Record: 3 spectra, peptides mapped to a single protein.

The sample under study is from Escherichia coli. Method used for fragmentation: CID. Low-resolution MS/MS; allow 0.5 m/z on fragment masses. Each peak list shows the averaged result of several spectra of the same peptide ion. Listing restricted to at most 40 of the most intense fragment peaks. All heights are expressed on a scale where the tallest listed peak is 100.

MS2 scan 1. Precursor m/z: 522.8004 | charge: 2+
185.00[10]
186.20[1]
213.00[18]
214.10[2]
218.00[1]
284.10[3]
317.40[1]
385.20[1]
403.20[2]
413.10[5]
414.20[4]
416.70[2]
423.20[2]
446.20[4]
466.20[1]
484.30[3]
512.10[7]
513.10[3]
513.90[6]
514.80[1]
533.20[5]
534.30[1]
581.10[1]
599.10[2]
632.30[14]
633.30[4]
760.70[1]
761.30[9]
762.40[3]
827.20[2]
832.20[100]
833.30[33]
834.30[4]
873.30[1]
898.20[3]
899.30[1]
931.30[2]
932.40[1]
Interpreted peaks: y4 (446.20) | y5 (533.20) | y6 (632.30) | y7 (761.30) | y8 (832.20) | y9 (931.30) | b2 (213.00) | b3 (284.10) | b4 (413.10) | b5 (512.10) | b9 (898.20) | a2 (185.00) | a5 (484.30) | b5 M+1 (513.10) | y5 M+1 (534.30) | y6 M+1 (633.30) | y7 M+1 (762.40) | y8 M+1 (833.30) | b9 M+1 (899.30) | y9 M+1 (932.40)
Interpretation: IVAEVSEVAK
Match confidence: confident

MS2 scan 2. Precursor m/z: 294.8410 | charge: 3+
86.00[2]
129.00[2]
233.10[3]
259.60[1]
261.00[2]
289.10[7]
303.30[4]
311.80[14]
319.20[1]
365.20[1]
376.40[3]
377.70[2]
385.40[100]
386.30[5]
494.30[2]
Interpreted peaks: y4 (494.30) | y5++ (311.80) | y6++ (385.40) | y6-H2O++ (376.40) | a2 (233.10) | prec-H2O+++ (289.10)
Interpretation: LFKEFAK
Match confidence: confident

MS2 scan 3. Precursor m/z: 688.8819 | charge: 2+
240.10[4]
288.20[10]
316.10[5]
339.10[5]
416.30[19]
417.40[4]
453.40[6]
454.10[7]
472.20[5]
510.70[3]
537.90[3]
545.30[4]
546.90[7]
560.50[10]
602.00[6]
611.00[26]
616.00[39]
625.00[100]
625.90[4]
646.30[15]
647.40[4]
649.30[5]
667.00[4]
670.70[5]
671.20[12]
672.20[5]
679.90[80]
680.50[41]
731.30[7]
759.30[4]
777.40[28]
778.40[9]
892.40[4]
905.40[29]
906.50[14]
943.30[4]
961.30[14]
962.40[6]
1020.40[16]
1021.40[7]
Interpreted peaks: y3 (416.30) | y4 (545.30) | y5 (646.30) | y6 (777.40) | y7 (905.40) | y7++ (453.40) | y8 (1020.40) | y8++ (510.70) | y9++ (560.50) | y10++ (611.00) | b5 (472.20) | b7 (731.30) | b9 (961.30) | b11++ (616.00) | y6-H2O (759.30) | b3-H2O (240.10) | b4-H2O (339.10) | b5-H2O (454.10) | b9-H2O (943.30) | prec-H2O++ (679.90) | y3 M+1 (417.40) | y5 M+1 (647.40) | y6 M+1 (778.40) | y7 M+1 (906.50) | b9 M+1 (962.40) | y8 M+1 (1021.40)
Interpretation: GVTVDKMTELRK
Match confidence: confident

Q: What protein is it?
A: Large ribosomal subunit protein uL10 (rplJ, P0A7J3).

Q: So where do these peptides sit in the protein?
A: IVAEVSEVAK (11-20), GVTVDKMTELRK (32-43), LFKEFAK (95-101).

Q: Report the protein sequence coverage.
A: covered=29; length=165 residues; coverage=18%